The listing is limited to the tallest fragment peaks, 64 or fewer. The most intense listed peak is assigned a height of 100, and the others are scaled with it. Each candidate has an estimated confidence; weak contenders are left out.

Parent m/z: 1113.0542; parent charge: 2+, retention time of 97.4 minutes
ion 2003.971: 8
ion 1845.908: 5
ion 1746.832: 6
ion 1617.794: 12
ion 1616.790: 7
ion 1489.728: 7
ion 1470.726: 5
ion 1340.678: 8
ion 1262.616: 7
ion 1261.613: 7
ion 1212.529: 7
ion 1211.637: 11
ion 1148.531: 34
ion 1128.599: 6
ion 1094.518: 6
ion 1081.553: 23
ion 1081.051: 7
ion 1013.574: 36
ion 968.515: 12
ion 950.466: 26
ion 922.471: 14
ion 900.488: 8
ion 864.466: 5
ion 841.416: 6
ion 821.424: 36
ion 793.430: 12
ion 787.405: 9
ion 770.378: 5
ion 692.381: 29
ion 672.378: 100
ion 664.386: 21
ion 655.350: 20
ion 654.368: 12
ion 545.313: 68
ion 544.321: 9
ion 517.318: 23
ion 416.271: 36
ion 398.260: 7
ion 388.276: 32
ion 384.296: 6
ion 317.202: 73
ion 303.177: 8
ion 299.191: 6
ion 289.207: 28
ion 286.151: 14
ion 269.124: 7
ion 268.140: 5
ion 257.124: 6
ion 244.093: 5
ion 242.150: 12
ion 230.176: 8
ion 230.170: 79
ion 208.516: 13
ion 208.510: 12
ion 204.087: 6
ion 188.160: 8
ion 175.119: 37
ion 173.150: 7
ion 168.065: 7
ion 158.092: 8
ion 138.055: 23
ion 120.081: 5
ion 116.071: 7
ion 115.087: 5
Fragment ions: 175.119 y1, 303.177 y2, 544.321 y5, 672.378 y6, 787.405 y7, 900.488 y8, 1013.574 y9, 1128.599 y10, 317.202 b1, 416.271 b2, 545.313 b3, 692.381 b4, 821.424 b5, 950.466 b6, 1212.529 b8, 158.092 y1-NH3, 286.151 y2-NH3, 655.350 y6-NH3, 770.378 y7-NH3, 1211.637 y11-CH4SO, 1340.678 y12-CH4SO, 1616.790 y14-CH4SO, 398.260 b2-H2O, 1148.531 b8-CH4SO, 1261.613 b9-CH4SO, 1489.728 b11-CH4SO, 1617.794 b12-CH4SO, 289.207 a1, 388.276 a2, 517.318 a3, 664.386 a4, 793.430 a5, 922.471 a6, 1081.051 precursor-CH4SO++, 242.150 internal LQ, 244.093 internal DQ, 257.124 internal QGA, 120.081 imm(F), 230.170 cleaved tag, 1262.616 b9-CH4SO isotope
First choice: [TMT6plex]-SVEFEEM[Oxidation]DILDQGALQR 0.99
Bonds covered: 14 of 16 | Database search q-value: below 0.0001 | Protein match: UDP-glucose 4-epimerase (GALE, Q14376) | Protein's organism: Homo sapiens | Precursor neutral mass: 2224.094 Da

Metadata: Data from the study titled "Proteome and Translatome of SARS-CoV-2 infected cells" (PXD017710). Sample origin: Homo sapiens. Experimental condition: run type: fraction series; material: cells; fraction: 2. Digestion was done with trypsin. Note that the data were acquired on Q Exactive HF with HCD fragmentation.